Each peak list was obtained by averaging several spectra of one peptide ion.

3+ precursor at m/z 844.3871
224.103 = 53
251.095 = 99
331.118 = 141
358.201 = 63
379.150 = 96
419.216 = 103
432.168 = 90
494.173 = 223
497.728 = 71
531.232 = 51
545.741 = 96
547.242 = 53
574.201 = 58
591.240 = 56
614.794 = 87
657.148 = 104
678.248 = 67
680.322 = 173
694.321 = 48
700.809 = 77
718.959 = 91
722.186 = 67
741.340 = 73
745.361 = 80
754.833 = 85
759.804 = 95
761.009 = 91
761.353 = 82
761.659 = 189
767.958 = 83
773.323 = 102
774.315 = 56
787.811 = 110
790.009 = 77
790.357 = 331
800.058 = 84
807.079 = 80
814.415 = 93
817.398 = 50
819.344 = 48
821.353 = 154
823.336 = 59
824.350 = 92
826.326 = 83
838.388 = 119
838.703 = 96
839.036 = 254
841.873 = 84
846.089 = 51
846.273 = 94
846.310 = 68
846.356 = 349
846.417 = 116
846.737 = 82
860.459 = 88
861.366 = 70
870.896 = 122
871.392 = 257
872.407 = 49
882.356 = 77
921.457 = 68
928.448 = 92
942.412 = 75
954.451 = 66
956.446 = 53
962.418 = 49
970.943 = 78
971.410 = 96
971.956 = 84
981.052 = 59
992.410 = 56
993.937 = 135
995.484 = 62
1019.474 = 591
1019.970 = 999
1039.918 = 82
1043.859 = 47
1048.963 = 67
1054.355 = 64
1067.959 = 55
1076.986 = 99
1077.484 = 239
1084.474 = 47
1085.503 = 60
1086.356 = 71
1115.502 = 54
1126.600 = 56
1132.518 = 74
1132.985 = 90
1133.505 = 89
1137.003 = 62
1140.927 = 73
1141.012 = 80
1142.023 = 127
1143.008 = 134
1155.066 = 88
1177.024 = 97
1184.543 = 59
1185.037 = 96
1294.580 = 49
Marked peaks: 1084.474 is y8; 821.353 is y13^2; 870.896 is y14^2; 970.943 is y16^2; 1019.474 is y17^2; 1076.986 is y18^2; 1141.012 is y19^2; 761.009 is y19^3; 1184.543 is y20^2; 790.009 is y20^3; 251.095 is b2; 379.150 is b3; 494.173 is b4; 591.240 is b5; 678.248 is b6; 754.833 is y12-H2O^2; 962.418 is y16-NH3^2; 1067.959 is y18-H2O^2; 1132.518 is y19-NH3^2; 574.201 is b5-NH3; 773.323 is b7-H2O; 774.315 is b7-NH3; 872.407 is b8-H2O; 992.410 is b17-H2O^2; 838.388 is precursor-H2O^3; 838.703 is precursor-NH3^3; 331.118 is int SQD; 761.353 is y19^3 13C; 839.036 is precursor-NH3^3 13C; 1019.970 is y17^2 13C; 1077.484 is y18^2 13C; 1185.037 is y20^2 13C
Proposed peptide: YSQDPSLVDEAELEC[Carbamidomethyl]HQNLQR - 90%
Modifications: carbamidomethylation on C15
Calculated mass: 2530.1394 Da
Intensity explained: 42%
Bond coverage: 9 of 20
Order not fixed by the main ion series: D9-L13, E14-R21

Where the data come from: This one is from Zea mays. Fragmentation was carried out by CID.